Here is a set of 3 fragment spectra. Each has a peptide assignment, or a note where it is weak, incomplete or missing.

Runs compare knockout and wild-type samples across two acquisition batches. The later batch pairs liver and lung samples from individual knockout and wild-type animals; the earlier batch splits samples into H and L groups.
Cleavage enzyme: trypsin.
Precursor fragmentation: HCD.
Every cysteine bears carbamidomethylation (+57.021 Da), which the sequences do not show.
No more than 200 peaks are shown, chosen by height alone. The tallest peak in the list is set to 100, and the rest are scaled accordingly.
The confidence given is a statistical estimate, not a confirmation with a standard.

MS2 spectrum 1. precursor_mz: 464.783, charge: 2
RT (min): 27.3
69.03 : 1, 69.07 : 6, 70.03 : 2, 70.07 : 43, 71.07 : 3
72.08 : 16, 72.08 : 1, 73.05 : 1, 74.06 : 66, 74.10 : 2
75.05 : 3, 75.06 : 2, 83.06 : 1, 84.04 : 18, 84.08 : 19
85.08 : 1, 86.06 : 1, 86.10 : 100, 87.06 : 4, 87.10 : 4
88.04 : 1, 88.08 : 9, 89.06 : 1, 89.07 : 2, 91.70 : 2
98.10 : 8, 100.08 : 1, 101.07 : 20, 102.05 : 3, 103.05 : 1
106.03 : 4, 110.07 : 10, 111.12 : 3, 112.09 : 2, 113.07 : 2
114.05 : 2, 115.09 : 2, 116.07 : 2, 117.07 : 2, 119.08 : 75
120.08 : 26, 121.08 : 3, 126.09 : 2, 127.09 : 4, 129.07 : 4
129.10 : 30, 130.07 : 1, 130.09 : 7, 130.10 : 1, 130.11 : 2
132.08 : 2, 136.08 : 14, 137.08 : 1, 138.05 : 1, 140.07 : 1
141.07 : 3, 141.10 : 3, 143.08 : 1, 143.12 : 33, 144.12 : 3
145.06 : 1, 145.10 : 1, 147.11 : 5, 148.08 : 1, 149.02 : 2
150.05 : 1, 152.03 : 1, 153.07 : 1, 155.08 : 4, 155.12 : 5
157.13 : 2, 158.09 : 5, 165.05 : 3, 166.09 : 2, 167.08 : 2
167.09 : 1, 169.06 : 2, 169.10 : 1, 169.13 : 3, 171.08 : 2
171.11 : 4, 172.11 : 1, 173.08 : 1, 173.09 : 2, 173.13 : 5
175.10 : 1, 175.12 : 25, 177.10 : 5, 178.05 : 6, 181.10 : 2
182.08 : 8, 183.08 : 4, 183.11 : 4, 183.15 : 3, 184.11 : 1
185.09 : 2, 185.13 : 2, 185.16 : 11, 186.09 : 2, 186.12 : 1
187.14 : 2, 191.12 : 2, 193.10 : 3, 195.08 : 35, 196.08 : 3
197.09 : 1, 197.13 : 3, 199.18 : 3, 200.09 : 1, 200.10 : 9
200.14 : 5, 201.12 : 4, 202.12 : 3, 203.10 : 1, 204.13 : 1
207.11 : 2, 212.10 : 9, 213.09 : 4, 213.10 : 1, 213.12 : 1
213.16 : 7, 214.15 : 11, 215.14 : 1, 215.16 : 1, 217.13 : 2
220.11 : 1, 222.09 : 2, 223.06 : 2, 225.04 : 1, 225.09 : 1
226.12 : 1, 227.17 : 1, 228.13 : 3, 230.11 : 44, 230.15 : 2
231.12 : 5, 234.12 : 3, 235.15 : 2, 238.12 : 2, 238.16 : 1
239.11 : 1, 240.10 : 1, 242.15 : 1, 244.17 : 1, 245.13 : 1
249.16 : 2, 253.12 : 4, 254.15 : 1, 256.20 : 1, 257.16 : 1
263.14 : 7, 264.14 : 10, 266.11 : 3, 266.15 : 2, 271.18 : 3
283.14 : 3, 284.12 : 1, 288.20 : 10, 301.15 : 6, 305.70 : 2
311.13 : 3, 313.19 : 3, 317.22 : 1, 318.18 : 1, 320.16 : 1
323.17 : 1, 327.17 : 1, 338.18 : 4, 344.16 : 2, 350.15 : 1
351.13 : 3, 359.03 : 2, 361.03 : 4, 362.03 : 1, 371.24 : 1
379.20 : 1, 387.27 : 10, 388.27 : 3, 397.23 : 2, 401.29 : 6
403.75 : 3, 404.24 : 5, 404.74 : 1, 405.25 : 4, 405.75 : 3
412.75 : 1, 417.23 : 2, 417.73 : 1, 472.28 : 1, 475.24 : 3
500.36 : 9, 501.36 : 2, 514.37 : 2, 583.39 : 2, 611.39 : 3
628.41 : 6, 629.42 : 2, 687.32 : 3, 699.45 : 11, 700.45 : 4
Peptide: TQAQIVLR [0.99]
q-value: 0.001; Stretches of unproven order: T1-Q2
Marked peaks:
mz,ion
72.08,immonium V
74.06,a1
75.06,a1 isotope
84.04,immonium Q-NH3
86.10,immonium L/I
87.10,immonium L/I isotope
101.07,immonium Q
112.09,immonium R-NH3
158.09,y1-NH3
175.12,y1
202.12,a2
212.10,b2-H2O
213.09,b2-NH3
213.10,b2-H2O isotope
230.11,b2
231.12,b2 isotope
271.18,y2-NH3
283.14,b3-H2O
284.12,b3-NH3
288.20,y2
301.15,b3
313.19,int(AQI)
387.27,y3
388.27,y3 isotope
500.36,y4
501.36,y4 isotope
611.39,y5-NH3
628.41,y5
629.42,y5 isotope
699.45,y6
700.45,y6 isotope

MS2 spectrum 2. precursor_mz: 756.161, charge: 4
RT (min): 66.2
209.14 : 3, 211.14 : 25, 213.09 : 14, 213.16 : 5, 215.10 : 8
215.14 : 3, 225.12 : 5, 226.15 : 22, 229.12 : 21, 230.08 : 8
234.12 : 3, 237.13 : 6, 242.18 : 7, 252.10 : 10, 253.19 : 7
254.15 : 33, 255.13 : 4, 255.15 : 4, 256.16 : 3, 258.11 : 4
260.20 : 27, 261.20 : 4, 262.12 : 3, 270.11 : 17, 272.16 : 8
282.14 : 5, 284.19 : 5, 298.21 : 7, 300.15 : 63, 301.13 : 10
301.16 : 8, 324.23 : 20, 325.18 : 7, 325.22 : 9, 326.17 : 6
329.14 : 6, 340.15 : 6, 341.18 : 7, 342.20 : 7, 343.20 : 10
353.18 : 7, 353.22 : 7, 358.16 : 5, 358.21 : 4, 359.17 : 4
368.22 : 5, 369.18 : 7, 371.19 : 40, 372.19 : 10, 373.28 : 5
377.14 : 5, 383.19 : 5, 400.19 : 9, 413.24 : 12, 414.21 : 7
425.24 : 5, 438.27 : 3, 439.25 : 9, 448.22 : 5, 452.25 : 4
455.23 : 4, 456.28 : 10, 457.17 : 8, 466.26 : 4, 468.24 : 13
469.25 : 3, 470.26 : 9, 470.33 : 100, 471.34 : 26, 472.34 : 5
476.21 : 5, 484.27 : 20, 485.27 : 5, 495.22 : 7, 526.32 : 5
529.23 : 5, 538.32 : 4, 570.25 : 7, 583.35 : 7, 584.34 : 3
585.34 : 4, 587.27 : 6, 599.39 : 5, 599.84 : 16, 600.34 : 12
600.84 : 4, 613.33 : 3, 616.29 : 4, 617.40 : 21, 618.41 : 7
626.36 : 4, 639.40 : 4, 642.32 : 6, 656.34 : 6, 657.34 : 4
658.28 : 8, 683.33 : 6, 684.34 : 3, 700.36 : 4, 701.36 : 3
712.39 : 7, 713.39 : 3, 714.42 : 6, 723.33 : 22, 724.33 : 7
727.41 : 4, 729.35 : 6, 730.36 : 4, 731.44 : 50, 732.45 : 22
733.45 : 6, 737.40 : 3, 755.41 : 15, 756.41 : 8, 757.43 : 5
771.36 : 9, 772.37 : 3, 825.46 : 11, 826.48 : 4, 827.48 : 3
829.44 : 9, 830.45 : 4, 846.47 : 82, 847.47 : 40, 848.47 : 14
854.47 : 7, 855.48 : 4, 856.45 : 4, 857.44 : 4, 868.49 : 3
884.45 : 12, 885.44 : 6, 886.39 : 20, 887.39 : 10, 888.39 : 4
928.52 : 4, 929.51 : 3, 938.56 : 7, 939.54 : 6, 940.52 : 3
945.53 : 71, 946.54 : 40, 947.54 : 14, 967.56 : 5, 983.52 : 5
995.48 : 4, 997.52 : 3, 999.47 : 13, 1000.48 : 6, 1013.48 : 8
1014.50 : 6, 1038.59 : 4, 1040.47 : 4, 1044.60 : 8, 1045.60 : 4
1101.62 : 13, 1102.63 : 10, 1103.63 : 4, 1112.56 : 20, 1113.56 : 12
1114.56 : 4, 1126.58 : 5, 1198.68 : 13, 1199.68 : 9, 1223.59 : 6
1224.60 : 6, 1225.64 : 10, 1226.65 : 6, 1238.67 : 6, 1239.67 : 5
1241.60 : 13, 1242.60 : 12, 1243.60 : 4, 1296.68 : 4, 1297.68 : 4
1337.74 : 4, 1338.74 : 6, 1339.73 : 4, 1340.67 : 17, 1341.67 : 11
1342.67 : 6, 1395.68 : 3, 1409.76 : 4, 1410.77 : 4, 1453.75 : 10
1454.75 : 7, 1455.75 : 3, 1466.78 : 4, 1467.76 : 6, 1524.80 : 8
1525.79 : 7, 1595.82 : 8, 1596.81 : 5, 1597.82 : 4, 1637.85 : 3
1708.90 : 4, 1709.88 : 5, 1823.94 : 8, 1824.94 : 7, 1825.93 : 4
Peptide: ADIALVELLYHVEELDPGVVDNFPLLK [0.99]
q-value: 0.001; Stretches of unproven order: A1-I3, V6-L8, P17-G18, L26-K27
Marked peaks:
mz,ion
209.14,int(HV-CO)
211.14,int(PL)
213.09,int(DP)
213.16,int(LV)
215.10,int(VD)
229.12,int(DI)
230.08,int(DN)
234.12,int(NF-CO)
237.13,int(HV)
242.18,y2-H2O
254.15,int(PGV)
255.15,int(PGV) isotope
256.16,int(GVV)
260.20,y2
261.20,y2 isotope
262.12,int(NF)
270.11,int(DPG)
272.16,a3
282.14,b3-H2O
284.19,int(ALV)
298.21,int(IAL)
300.15,b3
301.13,int(YH)
301.16,b3 isotope
324.23,int(PLL)
325.22,int(PLL) isotope
326.17,int(LDP)
329.14,int(VDN)
340.15,int(VEE-H2O)
342.20,int(LVE)
343.20,a4
353.18,b4-H2O
353.22,int(PGVV)
358.16,int(VEE)
358.21,int(FPL)
359.17,int(NFP)
369.18,int(DPGV)
371.19,b4
372.19,b4 isotope
373.28,y3
377.14,int(DNF)
383.19,int(LDPG)
400.19,int(YHV)
413.24,int(DIAL)
414.21,int(LYH)
456.28,a5
466.26,b5-H2O
468.24,int(PGVVD)
469.25,int(PGVVD) isotope
470.33,y4
471.34,y4 isotope
472.34,y4 2nd isotope
476.21,int(VDNF)
484.27,b5
485.27,b5 isotope
495.22,int(HVEE)
529.23,int(YHVE)
599.84,y11++
600.34,y11++ isotope
600.84,y11++ 2nd isotope
617.40,y5
618.41,y5 isotope
714.42,y6-NH3
731.44,y6
732.45,y6 isotope
733.45,y6 2nd isotope
825.46,b8
829.44,y7-NH3
830.45,y7-NH3 isotope
846.47,y7
847.47,y7 isotope
848.47,y7 2nd isotope
928.52,y8-NH3
929.51,y8-NH3 isotope
938.56,b9
945.53,y8
946.54,y8 isotope
947.54,y8 2nd isotope
1044.60,y9
1045.60,y9 isotope
1101.62,b10
1102.63,b10 isotope
1103.63,b10 2nd isotope
1198.68,y11
1199.68,y11 isotope
1238.67,b11
1239.67,b11 isotope
1296.68,y12-NH3
1297.68,y12-NH3 isotope
1337.74,b12
1338.74,b12 isotope
1339.73,b12 2nd isotope
1409.76,y13-NH3
1410.77,y13-NH3 isotope
1466.78,b13
1467.76,b13 isotope
1595.82,b14
1596.81,b14 isotope
1597.82,b14 2nd isotope
1708.90,b15
1709.88,b15 isotope
1823.94,b16
1824.94,b16 isotope
1825.93,b16 2nd isotope

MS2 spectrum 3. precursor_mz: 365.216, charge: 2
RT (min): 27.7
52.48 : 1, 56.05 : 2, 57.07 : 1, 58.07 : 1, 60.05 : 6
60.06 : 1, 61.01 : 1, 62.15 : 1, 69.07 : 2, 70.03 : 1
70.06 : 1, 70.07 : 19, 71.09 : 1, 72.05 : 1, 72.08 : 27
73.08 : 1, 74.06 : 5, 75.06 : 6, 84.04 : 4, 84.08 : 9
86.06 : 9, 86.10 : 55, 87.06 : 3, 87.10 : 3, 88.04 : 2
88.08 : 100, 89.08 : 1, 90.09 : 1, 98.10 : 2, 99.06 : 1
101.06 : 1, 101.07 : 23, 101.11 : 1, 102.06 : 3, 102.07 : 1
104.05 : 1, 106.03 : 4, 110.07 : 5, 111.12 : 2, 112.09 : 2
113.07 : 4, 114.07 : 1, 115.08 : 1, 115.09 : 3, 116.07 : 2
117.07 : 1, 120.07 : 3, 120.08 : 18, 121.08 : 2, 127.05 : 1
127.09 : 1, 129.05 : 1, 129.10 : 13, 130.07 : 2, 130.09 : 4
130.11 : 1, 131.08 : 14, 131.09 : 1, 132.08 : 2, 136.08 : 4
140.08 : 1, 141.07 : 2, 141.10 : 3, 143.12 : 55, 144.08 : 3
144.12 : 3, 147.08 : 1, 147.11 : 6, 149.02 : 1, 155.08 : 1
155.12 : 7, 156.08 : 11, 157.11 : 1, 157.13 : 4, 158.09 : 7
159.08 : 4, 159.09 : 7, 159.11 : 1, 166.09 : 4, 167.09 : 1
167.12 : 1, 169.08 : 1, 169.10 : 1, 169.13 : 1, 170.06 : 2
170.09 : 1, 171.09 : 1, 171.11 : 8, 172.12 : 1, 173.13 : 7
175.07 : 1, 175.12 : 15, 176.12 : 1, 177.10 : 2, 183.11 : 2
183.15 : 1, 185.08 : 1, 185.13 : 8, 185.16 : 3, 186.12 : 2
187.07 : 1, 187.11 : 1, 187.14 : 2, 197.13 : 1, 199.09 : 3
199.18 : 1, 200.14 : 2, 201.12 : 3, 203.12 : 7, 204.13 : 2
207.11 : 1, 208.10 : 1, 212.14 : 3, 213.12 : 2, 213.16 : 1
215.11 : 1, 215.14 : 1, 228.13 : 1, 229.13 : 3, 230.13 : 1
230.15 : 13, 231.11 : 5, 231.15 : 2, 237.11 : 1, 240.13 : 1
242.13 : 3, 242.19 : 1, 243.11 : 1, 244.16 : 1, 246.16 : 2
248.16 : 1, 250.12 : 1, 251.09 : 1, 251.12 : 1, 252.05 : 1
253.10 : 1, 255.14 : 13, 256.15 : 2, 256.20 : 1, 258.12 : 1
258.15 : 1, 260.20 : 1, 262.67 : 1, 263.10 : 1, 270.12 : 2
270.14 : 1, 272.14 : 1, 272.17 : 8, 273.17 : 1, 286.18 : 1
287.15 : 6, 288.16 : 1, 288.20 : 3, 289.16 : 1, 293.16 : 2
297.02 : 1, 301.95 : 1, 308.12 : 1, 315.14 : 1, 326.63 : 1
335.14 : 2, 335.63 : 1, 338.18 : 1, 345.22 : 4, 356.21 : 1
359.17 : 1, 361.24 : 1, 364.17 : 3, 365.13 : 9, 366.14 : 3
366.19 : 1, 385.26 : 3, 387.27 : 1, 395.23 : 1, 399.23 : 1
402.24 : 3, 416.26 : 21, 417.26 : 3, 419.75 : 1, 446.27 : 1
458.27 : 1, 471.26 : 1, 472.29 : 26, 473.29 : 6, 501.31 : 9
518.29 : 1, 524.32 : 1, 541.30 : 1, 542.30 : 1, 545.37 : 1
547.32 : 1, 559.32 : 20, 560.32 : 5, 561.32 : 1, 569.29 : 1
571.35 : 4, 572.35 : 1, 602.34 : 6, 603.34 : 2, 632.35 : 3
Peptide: GISSLPR [0.45]; AVSSLPR [0.35]
The evidence is split between these peptides.
Marked peaks (top candidate):
mz,ion
60.05,immonium S
70.07,immonium P
86.10,immonium L/I
87.10,immonium L/I isotope
112.09,immonium R-NH3
143.12,a2
144.12,a2 isotope
157.11,y1-H2O
158.09,y1-NH3
171.11,b2
172.12,b2 isotope
175.12,y1
176.12,y1 isotope
228.13,y4-NH3++
230.15,a3
231.15,a3 isotope
240.13,b3-H2O
255.14,y2-NH3
256.15,y2-NH3 isotope
258.15,b3
270.14,int(ISS-H2O)
272.17,y2
273.17,y2 isotope
288.16,int(ISS)
356.21,parent-H2O++
385.26,y3
472.29,y4
473.29,y4 isotope
541.30,y5-H2O
542.30,y5-NH3
559.32,y5
560.32,y5 isotope
561.32,y5 2nd isotope